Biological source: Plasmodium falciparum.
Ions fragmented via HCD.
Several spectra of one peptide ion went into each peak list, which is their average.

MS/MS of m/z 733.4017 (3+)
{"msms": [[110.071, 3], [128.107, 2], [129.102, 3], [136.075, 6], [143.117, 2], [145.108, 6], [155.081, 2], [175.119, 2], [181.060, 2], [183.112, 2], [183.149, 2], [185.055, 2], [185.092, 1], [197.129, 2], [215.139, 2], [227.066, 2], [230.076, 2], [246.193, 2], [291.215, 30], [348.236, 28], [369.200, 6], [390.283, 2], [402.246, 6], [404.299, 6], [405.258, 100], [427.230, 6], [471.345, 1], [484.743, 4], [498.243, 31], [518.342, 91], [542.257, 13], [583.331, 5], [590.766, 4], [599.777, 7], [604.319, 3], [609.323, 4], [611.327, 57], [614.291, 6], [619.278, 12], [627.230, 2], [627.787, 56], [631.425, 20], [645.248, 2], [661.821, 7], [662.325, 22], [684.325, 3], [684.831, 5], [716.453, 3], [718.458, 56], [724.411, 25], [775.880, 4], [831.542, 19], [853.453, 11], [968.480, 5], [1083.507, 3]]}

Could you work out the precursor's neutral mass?
The expression (m/z − 1.00728) × 3 evaluates to 2197.183 Da.

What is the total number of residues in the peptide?
Residue count: 18.

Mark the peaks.
291.215 (y1 +K[iTRAQ4plex]), 348.236 (y2 +G), 405.258 (y3 +G), 518.342 (y4 +L), 631.425 (y5 +I), 718.458 (y6 +S), 831.542 (y7 +I), 369.200 (b2 +[iTRAQ4plex]-SH), 498.243 (b3 +E), 611.327 (b4 +I), 724.411 (b5 +I), 853.453 (b6 +E), 427.230 (b6++), 968.480 (b7 +D), 484.743 (b7++), 1083.507 (b8 +D), 542.257 (b8++), 627.787 (b10++ +NG), 684.325 (b11++ +L), 590.766 (b9-NH3++), 619.278 (b10-NH3++), 775.880 (b13-NH3++), 583.331 (a4), 230.076 (int DN), 110.071 (Imm-H), 145.108 (intact tag), 684.831 (b11++ M+1)

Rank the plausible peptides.
[iTRAQ4plex]-SHEIIEDDNGLISILGGK[iTRAQ4plex]
Reliability: very strong, 99%
Other contenders: -